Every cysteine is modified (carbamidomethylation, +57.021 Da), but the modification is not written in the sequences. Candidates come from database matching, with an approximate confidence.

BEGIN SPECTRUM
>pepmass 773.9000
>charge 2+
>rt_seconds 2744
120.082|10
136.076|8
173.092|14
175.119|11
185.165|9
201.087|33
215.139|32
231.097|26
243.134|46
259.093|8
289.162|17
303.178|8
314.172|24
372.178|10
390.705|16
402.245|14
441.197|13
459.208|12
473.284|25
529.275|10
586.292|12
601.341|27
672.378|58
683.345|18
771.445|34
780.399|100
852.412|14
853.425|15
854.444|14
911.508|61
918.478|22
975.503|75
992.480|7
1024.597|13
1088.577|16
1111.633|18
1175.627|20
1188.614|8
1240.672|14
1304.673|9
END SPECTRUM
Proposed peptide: LEESLGM(ox)VAQALNR - 99%
Modified residues: oxidation on M7; Formula: C64H111N19O23S; Calculated mass: 1545.7821 Da; Precursor mass error: +2.2 ppm; Cleavages seen: 12 of 13; From protein: Esterase OVCA2 (OVCA2, Q8WZ82); Order taken from the database: L1-E2
Fragment annotation:
175.119	y1+
289.162	y2+
402.245	y3+
473.284	y4+
601.341	y5+
672.378	y6+
771.445	y7+
918.478	y8+
975.503	y9+
1088.577	y10+
1175.627	y11+
1304.673	y12+
243.134	b2+
372.178	b3+
459.208	b4+
911.508	y9-CH4SO+
441.197	b4-H2O+
215.139	a2+
231.097	internal EE-CO
259.093	internal EE

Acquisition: Species of origin: Homo sapiens. These are HCD spectra.